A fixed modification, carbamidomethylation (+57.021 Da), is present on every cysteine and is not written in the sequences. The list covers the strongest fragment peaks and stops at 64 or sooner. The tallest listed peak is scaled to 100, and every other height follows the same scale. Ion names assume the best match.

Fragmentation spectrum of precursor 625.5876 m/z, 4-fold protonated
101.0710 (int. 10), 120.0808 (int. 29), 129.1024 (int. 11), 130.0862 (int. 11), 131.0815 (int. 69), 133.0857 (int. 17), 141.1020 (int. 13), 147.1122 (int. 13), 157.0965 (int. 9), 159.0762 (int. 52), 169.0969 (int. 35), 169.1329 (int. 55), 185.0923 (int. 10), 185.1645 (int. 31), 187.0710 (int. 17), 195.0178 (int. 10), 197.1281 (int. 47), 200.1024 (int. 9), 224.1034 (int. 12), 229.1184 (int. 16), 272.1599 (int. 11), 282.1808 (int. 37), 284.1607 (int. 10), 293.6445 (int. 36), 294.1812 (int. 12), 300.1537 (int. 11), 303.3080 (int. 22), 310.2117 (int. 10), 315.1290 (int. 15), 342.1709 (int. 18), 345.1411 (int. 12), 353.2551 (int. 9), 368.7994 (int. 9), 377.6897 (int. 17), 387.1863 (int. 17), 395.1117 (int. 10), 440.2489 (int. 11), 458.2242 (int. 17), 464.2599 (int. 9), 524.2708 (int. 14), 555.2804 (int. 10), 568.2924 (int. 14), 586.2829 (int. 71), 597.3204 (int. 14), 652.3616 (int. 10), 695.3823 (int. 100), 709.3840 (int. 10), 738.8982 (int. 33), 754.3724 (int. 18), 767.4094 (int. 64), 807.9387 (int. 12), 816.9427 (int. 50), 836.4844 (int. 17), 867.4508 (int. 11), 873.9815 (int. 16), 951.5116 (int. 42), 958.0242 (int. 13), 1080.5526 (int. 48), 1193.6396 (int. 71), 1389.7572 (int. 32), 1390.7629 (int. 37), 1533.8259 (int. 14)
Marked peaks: 101.0710: immonium Q, 120.0808: immonium F, 129.1024: y1-H2O, 130.0862: y1-NH3, 131.0815: a2, 141.1020: internal-PA-CO, 147.1122: y1, 157.0965: internal-VG, 159.0762: b2, 169.0969: internal-PA, 169.1329: internal-PV-CO, 185.0923: internal-SP, 187.0710: internal-DA, 197.1281: internal-PV, 200.1024: internal-AQ, 229.1184: internal-ID, 272.1599: b3, 282.1808: internal-PAL, 284.1607: internal-SPV, 294.1812: y2, 300.1537: internal-AID, 310.2117: internal-PVL, 315.1290: internal-DAQ, 387.1863: b4, 458.2242: b5, 524.2708: y4, 586.2829: b6, 597.3204: y10++, 652.3616: y5, 695.3823: y12++, 738.8982: y13++, 754.3724: b8, 767.4094: y14++, 807.9387: y15-H2O++, 816.9427: y15++, 836.4844: y7, 867.4508: b9, 951.5116: y8, 1080.5526: y9, 1193.6396: y10, 1389.7572: y12, 1390.7629: y12 iso1, 1533.8259: y14
Best hit: SAIDAQPALVGSPVLEDALKETFK - 0.75

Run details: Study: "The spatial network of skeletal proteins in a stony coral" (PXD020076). The origin of the sample is Stylophora pistillata. The sample: material: skeleton (cleaned skeletal powder); treatment: BS3 cross-linking; extract: EDTA-soluble skeletal organic matrix. Protease: trypsin. The mass spectrometer used for acquisition was Q Exactive HF.